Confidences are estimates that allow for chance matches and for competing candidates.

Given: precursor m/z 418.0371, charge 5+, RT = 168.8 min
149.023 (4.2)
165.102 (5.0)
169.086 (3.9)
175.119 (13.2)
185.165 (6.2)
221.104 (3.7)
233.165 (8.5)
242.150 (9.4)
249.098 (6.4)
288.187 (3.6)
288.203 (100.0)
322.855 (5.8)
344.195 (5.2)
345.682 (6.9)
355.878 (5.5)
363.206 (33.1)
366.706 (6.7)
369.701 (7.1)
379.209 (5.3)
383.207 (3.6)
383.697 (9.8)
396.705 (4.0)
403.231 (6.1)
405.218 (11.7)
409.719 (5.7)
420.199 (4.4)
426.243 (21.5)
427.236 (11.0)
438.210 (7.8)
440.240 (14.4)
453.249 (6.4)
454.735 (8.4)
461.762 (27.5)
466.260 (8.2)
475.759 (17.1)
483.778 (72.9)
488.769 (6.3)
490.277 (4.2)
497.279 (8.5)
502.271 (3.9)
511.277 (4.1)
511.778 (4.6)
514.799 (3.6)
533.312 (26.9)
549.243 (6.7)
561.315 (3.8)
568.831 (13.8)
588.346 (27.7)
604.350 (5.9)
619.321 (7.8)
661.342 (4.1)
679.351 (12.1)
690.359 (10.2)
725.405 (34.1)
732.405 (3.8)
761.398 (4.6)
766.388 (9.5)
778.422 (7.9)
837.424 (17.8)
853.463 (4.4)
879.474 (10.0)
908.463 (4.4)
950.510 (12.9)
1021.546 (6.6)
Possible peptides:
- (-17.03)-QKHLEFLAAVLQHGKDLR	confident, 99%
PTMs: cyclisation to pyroglutamate on the N-terminus | Molecular formula: C95H152N28O25 | Calculated monoisotopic mass: 2085.1483 Da | Bonds covered: 14 of 17 | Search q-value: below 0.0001 | Neutral mass: 2085.149 Da | Residues whose order the peaks leave open: Q1-L4
Annotated peaks: {"175.119": "y1", "242.150": "internal-LQ", "288.203": "y2", "322.855": "y8(3+)", "355.878": "y9(3+)", "363.206": "y6(2+)", "379.209": "internal-LQH", "383.697": "b6(2+)", "403.231": "y3", "427.236": "y7(2+)", "438.210": "internal-HGKD", "440.240": "b7(2+)", "475.759": "b8(2+)", "483.778": "y8(2+)", "490.277": "b4", "502.271": "b9-18(2+)", "511.277": "b9(2+)", "511.778": "b9(2+) 13C", "533.312": "y9(2+)", "568.831": "y10(2+)", "588.346": "y5", "604.350": "y11(2+)", "619.321": "b5", "725.405": "y6", "766.388": "b6", "778.422": "b14(2+)", "853.463": "y7", "879.474": "b7", "950.510": "b8", "1021.546": "b9"}

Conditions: Species of origin: Drosophila melanogaster. The sample: strain: S2R+; material: cells; genotype: control knockdown (lacZ dsRNA). Protein cleavage by trypsin. Instrument: Q Exactive Plus; fragmentation: HCD.